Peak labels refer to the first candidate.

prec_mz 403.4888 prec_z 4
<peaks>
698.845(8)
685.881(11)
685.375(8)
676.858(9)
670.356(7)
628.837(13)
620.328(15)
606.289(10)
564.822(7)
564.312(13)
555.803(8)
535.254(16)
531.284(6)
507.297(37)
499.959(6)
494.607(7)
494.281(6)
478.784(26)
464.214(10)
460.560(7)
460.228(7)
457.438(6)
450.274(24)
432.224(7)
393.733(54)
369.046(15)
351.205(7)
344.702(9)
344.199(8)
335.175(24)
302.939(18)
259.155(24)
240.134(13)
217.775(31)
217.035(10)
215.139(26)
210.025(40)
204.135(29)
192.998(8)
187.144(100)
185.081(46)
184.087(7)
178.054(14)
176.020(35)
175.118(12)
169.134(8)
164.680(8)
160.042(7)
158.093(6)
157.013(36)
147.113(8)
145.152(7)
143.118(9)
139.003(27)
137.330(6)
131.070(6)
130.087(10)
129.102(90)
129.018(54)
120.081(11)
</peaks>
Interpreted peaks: 175.118 [y1 +R], 531.284 [y4 +ENL], 344.199 [y5++ +R], 393.733 [y6++ +V], 450.274 [y7++ +L], 478.784 [y8++ +G], 507.297 [y9++ +G], 564.312 [y10++ +N], 628.837 [y11++ +E], 685.375 [y12++ +L], 499.959 [y13+++ +K], 158.093 [y1-NH3], 670.356 [y5-NH3], 555.803 [y10-NH3++], 620.328 [y11-NH3++], 676.858 [y12-NH3++], 169.134 [b3-H2O++], 685.881 [y12++ M+1]
Candidate: LKLENGGLVRENLR
Match confidence: confident, 99%
Protein: ORC ubiquitin ligase 1 (OBI1, Q5W0B1); Precursor neutral mass: 1609.926 Da
Further peaks fit a co-eluting peptide: TIEKFEKEAAEMGK/4 at m/z 403.46, with 147.113 [y1], 204.135 [y2], 215.139 [b2], 335.175 [y3], 464.214 [y4], 535.254 [y5], 606.289 [y6]

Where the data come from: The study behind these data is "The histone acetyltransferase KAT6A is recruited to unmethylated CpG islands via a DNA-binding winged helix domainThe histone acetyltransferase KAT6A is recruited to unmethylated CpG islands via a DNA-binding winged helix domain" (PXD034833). In terms of species, the sample is from Homo sapiens. Experimental condition: strain: HEK293; material: cells; extract: FLAG immunoprecipitation. Proteins were subjected to digestion with trypsin. Instrument = Q Exactive HF; fragmentation = HCD.